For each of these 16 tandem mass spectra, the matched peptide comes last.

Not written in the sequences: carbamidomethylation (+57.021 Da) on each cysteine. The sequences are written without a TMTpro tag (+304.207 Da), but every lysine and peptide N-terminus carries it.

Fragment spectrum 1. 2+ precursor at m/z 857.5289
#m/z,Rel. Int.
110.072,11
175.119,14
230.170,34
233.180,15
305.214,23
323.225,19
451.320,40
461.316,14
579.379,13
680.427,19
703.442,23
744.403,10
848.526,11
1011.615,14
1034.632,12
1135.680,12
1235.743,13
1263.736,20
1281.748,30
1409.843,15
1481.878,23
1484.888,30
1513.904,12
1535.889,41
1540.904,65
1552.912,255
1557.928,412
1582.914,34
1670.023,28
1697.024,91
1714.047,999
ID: RLEAFLTQK (prob. 90%)
PTMs: only the fixed ones | Explained intensity: 52%
Peak assignments: 1714.047: prec, 451.320: y1, 305.214: intact tag, 703.442: b3, 1263.736: b8, 680.427: y3, 461.316: b1, 1011.615: y6, 1235.743: y8-H2O, 579.379: y2, 1034.632: b6, 1135.680: b7, 848.526: prec-H2O++

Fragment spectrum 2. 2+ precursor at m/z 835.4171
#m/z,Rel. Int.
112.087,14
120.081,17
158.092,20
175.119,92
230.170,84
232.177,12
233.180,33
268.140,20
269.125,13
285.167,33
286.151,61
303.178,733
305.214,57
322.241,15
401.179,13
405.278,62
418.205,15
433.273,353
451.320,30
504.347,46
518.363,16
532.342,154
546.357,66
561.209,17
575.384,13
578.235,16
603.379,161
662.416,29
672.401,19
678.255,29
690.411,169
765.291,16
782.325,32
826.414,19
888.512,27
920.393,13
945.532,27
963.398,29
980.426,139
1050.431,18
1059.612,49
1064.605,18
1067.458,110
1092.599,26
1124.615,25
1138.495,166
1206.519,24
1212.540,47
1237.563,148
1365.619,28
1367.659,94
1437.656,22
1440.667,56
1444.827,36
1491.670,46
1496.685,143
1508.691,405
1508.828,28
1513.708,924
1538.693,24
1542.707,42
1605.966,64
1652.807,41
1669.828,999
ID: QVASPTGFCDQR (prob. 99%)
PTMs: only the fixed ones | Explained intensity: 63%
Peak assignments: 1669.828: prec, 303.178: y2, 433.273: b1, 690.411: b4, 1138.495: y10, 603.379: b3, 532.342: b2, 1237.563: y11, 980.426: y8, 1067.458: y9, 1367.659: b10, 175.119: y1, 405.278: a1, 286.151: y2-NH3, 305.214: intact tag, 504.347: a2, 285.167: y2-H2O, 782.325: y6, 678.255: internal PTGFCD, 963.398: y8-NH3, 662.416: a4, 945.532: b7, 888.512: b6, 1092.599: b8, 158.092: y1-NH3, 672.401: b4-H2O, 826.414: prec-H2O++, 1050.431: y9-NH3, 1064.605: a8, 561.209: y4-NH3, 120.081: Imm-F, 578.235: y4, 765.291: y6-NH3, 418.205: y3, 112.087: Imm-R-NH3, 401.179: y3-NH3, 575.384: a3

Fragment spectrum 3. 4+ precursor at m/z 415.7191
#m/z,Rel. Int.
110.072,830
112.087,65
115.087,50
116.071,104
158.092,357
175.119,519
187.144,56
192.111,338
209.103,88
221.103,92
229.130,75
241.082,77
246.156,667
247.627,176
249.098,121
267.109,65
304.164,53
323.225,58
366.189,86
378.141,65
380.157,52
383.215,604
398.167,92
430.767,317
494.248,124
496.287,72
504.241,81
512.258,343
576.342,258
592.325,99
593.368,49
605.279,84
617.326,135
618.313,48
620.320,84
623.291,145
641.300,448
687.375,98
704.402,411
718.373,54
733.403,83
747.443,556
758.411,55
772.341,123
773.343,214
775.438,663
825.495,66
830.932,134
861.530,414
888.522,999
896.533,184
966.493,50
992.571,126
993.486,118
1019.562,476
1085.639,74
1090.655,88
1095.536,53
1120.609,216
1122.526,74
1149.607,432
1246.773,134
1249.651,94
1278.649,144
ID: RDQALMEEHAR (prob. 99%)
PTMs: only the fixed ones | Explained intensity: 66%
Peak assignments: 888.522: b5, 110.072: Imm-H, 246.156: y2, 775.438: b4, 383.215: y3, 747.443: a4, 175.119: y1, 1019.562: b6, 641.300: y5, 704.402: b3, 158.092: y1-NH3, 512.258: y4, 192.111: y3++, 576.342: b2, 247.627: y4-H2O++, 623.291: y5-H2O, 494.248: y4-H2O, 772.341: y6, 249.098: internal EH-H2O, 687.375: b3-NH3, 209.103: internal HA, 366.189: y3-NH3, 229.130: y2-NH3, 267.109: internal EH, 112.087: Imm-R-NH3, 758.411: b4-NH3

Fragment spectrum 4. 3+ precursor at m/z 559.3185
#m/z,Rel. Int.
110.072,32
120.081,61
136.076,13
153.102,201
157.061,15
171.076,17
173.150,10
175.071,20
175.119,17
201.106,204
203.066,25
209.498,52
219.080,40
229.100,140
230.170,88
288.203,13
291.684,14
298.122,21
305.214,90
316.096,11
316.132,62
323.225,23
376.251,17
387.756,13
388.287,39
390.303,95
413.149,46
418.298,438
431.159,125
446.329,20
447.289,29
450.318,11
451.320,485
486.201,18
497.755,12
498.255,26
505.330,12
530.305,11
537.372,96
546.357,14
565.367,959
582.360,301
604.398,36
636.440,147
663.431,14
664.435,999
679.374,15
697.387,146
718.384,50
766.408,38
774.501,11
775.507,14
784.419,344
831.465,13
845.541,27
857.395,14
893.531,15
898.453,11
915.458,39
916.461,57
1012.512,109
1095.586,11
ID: LFVPMSDMK (prob. 99%)
PTMs: only the fixed ones | Explained intensity: 83%
Peak assignments: 664.435: b3, 565.367: b2, 451.320: y1, 418.298: b1, 784.419: y4, 582.360: y2, 201.106: internal PM-CO, 636.440: a3, 697.387: y3, 229.100: internal PM, 431.159: internal PMSD, 1012.512: y6, 537.372: a2, 390.303: a1, 305.214: intact tag, 316.132: internal PMS, 120.081: Imm-F, 219.080: internal MS, 915.458: y5, 766.408: y4-H2O, 203.066: internal SD, 298.122: internal PMS-H2O, 175.071: internal SD-CO, 679.374: y3-H2O, 291.684: y2++, 497.755: y6-H2O++

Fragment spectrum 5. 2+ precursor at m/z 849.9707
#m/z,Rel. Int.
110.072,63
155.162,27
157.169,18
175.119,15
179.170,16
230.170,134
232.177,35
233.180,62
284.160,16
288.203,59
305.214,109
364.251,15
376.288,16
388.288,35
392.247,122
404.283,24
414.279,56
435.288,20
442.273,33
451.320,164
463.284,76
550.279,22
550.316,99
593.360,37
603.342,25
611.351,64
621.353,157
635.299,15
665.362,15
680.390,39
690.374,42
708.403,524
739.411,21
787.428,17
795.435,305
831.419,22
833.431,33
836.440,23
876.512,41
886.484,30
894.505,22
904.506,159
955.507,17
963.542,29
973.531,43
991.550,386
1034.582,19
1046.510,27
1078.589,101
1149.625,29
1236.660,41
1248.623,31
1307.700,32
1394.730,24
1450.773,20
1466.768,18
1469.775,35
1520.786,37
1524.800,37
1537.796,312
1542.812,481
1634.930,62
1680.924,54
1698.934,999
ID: SASASPVSPCK (prob. 99%)
PTMs: only the fixed ones | Explained intensity: 58%
Peak assignments: 1698.934: prec, 708.403: y3, 795.435: y4, 451.320: y1, 904.506: b7, 621.353: b4, 392.247: b1, 305.214: intact tag, 1078.589: y7, 550.316: b3, 463.284: b2, 611.351: y2, 973.531: b8-H2O, 690.374: b5-H2O, 876.512: a7, 1236.660: y9, 593.360: a4, 1307.700: y10, 1248.623: b10, 1149.625: y8, 603.342: b4-H2O, 894.505: y5, 435.288: a2, 787.428: b6-H2O, 284.160: internal SPV, 364.251: a1

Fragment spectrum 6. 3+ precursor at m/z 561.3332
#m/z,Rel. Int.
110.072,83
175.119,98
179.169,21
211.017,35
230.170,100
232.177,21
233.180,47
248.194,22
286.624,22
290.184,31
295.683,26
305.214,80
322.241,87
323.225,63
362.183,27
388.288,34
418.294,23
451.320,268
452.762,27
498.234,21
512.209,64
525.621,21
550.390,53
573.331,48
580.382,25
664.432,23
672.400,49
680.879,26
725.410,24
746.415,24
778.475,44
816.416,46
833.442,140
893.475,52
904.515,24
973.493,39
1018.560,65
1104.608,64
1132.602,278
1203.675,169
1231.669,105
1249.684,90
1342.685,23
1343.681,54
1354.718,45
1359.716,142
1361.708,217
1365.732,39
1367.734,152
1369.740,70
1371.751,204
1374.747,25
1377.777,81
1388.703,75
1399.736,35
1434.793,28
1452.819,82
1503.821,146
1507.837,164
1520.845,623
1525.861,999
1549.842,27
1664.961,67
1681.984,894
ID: REVSQGGNVK (prob. 99%)
PTMs: only the fixed ones | Explained intensity: 33%
Peak assignments: 1681.984: prec, 1132.602: b8, 451.320: y1, 1203.675: y9-H2O, 1231.669: b9, 305.214: intact tag, 1018.560: b7, 1104.608: a8, 550.390: y2, 672.400: b3-NH3, 573.331: b2-NH3, 778.475: y5, 452.762: b5++, 295.683: b2++, 904.515: b5, 664.432: y3

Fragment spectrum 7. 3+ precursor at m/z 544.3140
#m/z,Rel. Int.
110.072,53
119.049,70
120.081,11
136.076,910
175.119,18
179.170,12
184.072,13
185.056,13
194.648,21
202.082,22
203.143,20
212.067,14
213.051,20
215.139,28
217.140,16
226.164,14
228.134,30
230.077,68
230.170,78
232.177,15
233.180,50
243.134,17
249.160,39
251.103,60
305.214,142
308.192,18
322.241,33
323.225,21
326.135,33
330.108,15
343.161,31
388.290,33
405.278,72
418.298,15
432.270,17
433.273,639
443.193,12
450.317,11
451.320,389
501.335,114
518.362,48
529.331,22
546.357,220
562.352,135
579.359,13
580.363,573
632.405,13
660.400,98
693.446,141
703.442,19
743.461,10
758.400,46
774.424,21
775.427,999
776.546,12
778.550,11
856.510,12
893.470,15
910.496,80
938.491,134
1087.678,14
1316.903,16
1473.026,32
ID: QINDYIEK (prob. 99%)
PTMs: only the fixed ones | Explained intensity: 83%
Peak assignments: 775.427: b4, 136.076: Imm-Y, 433.273: b1, 580.363: y2, 451.320: y1, 546.357: b2, 305.214: intact tag, 693.446: y3, 562.352: y2-H2O, 938.491: b5, 660.400: b3, 910.496: a5, 405.278: a1, 230.077: internal ND, 518.362: a2, 758.400: b4-NH3, 343.161: internal IND, 228.134: internal IN, 215.139: internal IE-CO, 529.331: b2-NH3, 202.082: internal ND-CO, 243.134: internal IE, 226.164: y1++, 632.405: a3, 856.510: y4

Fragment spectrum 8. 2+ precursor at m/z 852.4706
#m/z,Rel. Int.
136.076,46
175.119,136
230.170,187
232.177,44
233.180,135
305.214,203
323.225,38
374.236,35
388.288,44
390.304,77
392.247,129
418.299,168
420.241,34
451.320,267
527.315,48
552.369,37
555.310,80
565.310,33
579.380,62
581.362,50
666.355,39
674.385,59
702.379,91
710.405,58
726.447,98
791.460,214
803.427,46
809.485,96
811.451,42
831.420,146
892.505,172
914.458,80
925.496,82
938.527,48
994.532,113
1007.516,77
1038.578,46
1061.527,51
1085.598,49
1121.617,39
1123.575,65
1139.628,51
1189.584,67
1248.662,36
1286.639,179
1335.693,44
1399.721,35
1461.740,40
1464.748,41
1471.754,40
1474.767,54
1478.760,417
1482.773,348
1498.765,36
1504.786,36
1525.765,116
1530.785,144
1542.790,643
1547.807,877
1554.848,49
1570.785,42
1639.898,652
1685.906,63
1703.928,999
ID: LYETNITIYNR (prob. 90%)
PTMs: only the fixed ones | Explained intensity: 28%
Peak assignments: 1703.928: prec, 305.214: intact tag, 1286.639: y10, 418.299: b1, 175.119: y1, 994.532: y8, 925.496: b5, 390.304: a1, 1123.575: y9, 710.405: b3, 1139.628: b7, 581.362: b2, 1038.578: b6, 136.076: Imm-Y, 811.451: b4, 1121.617: b7-H2O, 666.355: y5, 565.310: y4

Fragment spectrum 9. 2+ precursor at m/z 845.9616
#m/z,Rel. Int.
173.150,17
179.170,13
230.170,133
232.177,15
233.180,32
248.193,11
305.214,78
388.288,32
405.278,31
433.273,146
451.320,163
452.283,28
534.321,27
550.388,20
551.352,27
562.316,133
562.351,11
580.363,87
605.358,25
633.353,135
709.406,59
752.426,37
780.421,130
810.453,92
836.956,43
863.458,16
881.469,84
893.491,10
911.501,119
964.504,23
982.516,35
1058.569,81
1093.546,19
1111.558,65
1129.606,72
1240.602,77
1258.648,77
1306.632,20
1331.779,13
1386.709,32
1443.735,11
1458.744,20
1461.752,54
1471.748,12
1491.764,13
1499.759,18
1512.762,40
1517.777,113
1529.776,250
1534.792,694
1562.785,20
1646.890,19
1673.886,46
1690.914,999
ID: QEAFTTEEK (prob. 99%)
PTMs: only the fixed ones | Explained intensity: 63%
Peak assignments: 1690.914: prec, 451.320: y1, 433.273: b1, 633.353: b3, 562.316: b2, 780.421: b4, 911.501: y5, 810.453: y4, 580.363: y2, 881.469: b5, 1058.569: y6, 305.214: intact tag, 1258.648: y8, 1240.602: b8, 1129.606: y7, 1111.558: b7, 709.406: y3, 836.956: prec-H2O++, 752.426: a4, 982.516: b6, 405.278: a1, 534.321: a2, 605.358: a3, 964.504: b6-H2O, 1093.546: b7-H2O, 863.458: b5-H2O, 562.351: y2-H2O, 893.491: y5-H2O

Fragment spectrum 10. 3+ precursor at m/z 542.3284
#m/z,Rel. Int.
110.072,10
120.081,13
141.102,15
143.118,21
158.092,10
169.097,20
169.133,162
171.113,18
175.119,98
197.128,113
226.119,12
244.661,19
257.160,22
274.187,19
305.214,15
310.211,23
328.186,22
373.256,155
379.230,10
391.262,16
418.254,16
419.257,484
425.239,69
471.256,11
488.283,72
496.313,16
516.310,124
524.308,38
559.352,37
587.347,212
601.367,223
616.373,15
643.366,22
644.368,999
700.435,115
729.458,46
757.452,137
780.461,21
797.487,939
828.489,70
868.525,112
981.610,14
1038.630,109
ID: NPAGLAPVIDVVR (prob. 99%)
PTMs: only the fixed ones | Explained intensity: 98%
Peak assignments: 644.368: b4, 797.487: y7, 419.257: b1, 601.367: y5, 587.347: b3, 169.133: internal PV-CO, 373.256: y3, 757.452: b5, 516.310: b2, 700.435: y6, 197.128: internal PV, 868.525: y8, 1038.630: y10, 175.119: y1, 488.283: y4, 828.489: b6, 425.239: internal PVID, 729.458: a5, 524.308: internal PVIDV, 559.352: a3, 310.211: internal PVI, 328.186: internal VID, 257.160: y2-NH3, 143.118: internal GL-CO, 780.461: y7-NH3, 169.097: internal PA, 274.187: y2, 171.113: internal GL, 391.262: a1, 305.214: intact tag, 141.102: internal PA-CO, 616.373: a4, 981.610: y9, 226.119: internal PAG, 471.256: y4-NH3, 158.092: y1-NH3

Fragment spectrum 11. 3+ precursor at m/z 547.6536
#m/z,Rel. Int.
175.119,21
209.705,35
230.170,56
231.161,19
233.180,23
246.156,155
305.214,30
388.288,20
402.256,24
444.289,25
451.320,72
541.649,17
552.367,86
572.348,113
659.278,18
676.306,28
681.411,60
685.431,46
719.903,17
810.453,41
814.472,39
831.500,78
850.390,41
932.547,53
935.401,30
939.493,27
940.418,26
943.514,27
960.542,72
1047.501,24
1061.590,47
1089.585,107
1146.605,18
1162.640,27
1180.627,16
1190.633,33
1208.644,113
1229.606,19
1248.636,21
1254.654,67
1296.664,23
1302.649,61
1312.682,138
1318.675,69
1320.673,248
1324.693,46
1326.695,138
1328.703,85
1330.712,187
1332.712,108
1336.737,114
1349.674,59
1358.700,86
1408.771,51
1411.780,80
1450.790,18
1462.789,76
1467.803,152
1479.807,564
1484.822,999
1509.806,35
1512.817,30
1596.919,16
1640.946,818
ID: RQLEEETK (prob. 90%)
PTMs: only the fixed ones | Explained intensity: 30%
Peak assignments: 1640.946: prec, 572.348: b2-NH3, 1089.585: b6, 552.367: y2, 831.500: b4, 451.320: y1, 960.542: b5, 681.411: y3, 932.547: a5, 1061.590: a6, 685.431: b3-NH3, 810.453: y4, 814.472: b4-NH3, 1190.633: b7, 305.214: intact tag, 943.514: b5-NH3, 1162.640: a7, 939.493: y5, 231.161: b1++, 541.649: prec-H2O+++, 1180.627: y7

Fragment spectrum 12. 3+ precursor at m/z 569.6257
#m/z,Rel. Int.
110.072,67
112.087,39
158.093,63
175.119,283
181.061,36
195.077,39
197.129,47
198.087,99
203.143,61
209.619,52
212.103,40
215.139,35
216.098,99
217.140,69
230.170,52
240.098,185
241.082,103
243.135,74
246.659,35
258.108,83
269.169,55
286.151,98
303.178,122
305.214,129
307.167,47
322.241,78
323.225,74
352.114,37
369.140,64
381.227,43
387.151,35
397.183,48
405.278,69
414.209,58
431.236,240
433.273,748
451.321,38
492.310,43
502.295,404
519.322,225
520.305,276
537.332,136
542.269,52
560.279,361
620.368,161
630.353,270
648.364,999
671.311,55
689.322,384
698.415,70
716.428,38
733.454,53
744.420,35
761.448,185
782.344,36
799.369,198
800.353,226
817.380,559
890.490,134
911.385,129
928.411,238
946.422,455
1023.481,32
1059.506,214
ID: QSQLEQEEQQR (prob. 99%)
PTMs: only the fixed ones | Explained intensity: 82%
Peak assignments: 648.364: b3, 433.273: b1, 817.380: y6, 946.422: y7, 502.295: b2-H2O, 689.322: y5, 560.279: y4, 175.119: y1, 520.305: b2, 630.353: b3-H2O, 431.236: y3, 928.411: y7-H2O, 800.353: y6-NH3, 1059.506: y8, 799.369: y6-H2O, 240.098: internal EQ-H2O, 761.448: b4, 620.368: a3, 890.490: b5, 305.214: intact tag, 303.178: y2, 216.098: internal SQ, 198.087: internal SQ-H2O, 286.151: y2-NH3, 258.108: internal EQ, 243.135: internal LE, 405.278: a1, 369.140: internal EQE-H2O, 158.093: y1-NH3, 414.209: y3-NH3, 671.311: y5-H2O, 733.454: a4, 542.269: y4-H2O, 492.310: a2, 112.087: Imm-R-NH3, 215.139: internal LE-CO, 744.420: b4-NH3, 387.151: internal EQE

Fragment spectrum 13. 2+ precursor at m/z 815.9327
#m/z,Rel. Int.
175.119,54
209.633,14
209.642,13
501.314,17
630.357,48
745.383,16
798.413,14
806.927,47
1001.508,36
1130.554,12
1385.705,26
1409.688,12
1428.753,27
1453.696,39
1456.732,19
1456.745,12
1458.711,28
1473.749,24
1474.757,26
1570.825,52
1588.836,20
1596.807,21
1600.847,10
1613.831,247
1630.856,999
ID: SNSHRDEIAAAR (prob. 90%)
PTMs: only the fixed ones | Explained intensity: 71%
Peak assignments: 1630.856: prec, 175.119: y1, 630.357: y6, 806.927: prec-H2O++, 1001.508: b6, 1428.753: a11, 1385.705: b10, 501.314: y5, 745.383: y7, 1130.554: b7, 1456.745: b11

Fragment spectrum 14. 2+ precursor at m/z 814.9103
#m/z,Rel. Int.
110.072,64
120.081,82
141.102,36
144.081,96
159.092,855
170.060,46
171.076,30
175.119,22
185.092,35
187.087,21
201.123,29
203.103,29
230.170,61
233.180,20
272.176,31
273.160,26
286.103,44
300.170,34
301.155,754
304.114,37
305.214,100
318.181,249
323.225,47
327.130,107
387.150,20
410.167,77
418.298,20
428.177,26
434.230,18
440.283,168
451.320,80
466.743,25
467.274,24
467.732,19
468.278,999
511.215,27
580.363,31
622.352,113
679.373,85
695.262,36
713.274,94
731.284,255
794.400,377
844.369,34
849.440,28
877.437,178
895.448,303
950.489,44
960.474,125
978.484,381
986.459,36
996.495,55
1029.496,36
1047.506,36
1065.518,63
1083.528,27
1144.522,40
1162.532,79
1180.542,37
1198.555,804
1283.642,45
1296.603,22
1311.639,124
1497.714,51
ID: YPGGDTTSDIWL (prob. 99%)
PTMs: only the fixed ones | Explained intensity: 67%
Peak assignments: 468.278: b1, 159.092: Imm-W, 1198.555: b9, 978.484: b7-H2O, 794.400: b5, 895.448: b6, 318.181: y2, 877.437: b6-H2O, 440.283: a1, 1311.639: b10, 622.352: b3, 327.130: internal PGGD, 305.214: intact tag, 679.373: b4, 1065.518: b8-H2O, 996.495: b7, 1497.714: b11, 1283.642: a10, 286.103: internal TSD-H2O, 1180.542: b9-H2O, 304.114: internal TSD, 185.092: internal TT-H2O, 300.170: y2-H2O, 203.103: internal TT, 1083.528: b8, 428.177: internal PGGDT

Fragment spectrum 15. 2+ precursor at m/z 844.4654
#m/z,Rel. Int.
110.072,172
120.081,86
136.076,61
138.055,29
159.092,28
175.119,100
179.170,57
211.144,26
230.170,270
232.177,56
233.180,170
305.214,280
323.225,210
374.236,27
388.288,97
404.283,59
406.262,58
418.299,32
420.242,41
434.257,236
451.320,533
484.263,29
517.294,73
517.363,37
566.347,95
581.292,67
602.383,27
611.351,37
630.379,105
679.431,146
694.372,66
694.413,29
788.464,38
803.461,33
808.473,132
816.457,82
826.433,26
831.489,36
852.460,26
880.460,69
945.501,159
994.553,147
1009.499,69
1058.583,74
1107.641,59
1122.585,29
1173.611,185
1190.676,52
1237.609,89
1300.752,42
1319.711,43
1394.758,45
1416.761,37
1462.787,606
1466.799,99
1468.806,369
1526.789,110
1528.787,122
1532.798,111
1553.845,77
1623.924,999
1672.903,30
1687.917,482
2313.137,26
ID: EM[+15.9949]LWELDK (prob. 99%)
PTMs: oxidation on M2 | Explained intensity: 43%
Peak assignments: 451.320: y1, 1687.917: prec, 305.214: intact tag, 434.257: b1, 1173.611: b7-CH4SO, 945.501: b5-CH4SO, 994.553: y5, 679.431: y3, 808.473: y4, 630.379: b3-CH4SO, 566.347: y2, 1237.609: b7, 816.457: b4-CH4SO, 1058.583: b6-CH4SO, 517.294: b2-CH4SO, 1009.499: b5, 880.460: b4, 581.292: b2, 694.372: b3, 1107.641: y6, 406.262: a1, 1190.676: y7-CH4SO, 1122.585: b6, 159.092: Imm-W, 852.460: a4

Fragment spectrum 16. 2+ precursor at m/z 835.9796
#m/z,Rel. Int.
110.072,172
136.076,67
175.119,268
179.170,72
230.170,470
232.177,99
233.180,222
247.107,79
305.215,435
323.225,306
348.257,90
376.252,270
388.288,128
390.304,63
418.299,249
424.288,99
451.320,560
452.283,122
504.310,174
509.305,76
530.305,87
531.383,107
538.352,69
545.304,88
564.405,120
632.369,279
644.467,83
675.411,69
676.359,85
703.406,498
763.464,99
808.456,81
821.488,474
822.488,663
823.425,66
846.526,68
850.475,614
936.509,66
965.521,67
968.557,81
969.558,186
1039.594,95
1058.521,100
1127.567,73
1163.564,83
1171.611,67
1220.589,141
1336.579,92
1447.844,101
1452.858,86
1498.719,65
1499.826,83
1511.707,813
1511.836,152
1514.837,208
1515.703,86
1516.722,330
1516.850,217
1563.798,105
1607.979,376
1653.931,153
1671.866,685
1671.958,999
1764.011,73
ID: AQQAFPCLK (prob. 99%)
PTMs: only the fixed ones | Explained intensity: 29%
Peak assignments: 850.475: b5, 451.320: y1, 703.406: b4, 821.488: y4, 305.215: intact tag, 632.369: b3, 376.252: b1, 504.310: b2, 564.405: y2, 1039.594: y6, 348.257: a1, 968.557: y5, 675.411: a4

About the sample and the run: Species: Python bivittatus. The proteins were cleaved with trypsin. The instrument was Q Exactive HF-X. Where isotope peaks gave a fragment's charge, it was converted to its singly charged m/z.